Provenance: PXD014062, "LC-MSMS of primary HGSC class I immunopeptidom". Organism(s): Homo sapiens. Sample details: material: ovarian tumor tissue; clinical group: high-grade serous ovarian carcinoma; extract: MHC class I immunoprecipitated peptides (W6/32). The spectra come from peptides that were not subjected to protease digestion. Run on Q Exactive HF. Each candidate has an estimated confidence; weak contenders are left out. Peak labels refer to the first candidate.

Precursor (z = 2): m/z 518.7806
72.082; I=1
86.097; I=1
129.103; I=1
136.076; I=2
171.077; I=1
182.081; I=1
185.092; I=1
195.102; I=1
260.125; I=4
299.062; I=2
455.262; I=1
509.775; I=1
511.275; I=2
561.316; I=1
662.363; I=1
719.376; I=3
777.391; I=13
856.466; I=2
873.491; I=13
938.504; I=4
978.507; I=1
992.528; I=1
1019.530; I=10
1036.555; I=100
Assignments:
y1: 182.08
precursor-H2O++: 509.78
precursor: 1036.56
imm L/I: 86.10
imm Y: 136.08
Proposed peptides:
1. RLTRPGSSY (60%)
Neutral mass: 1035.547 Da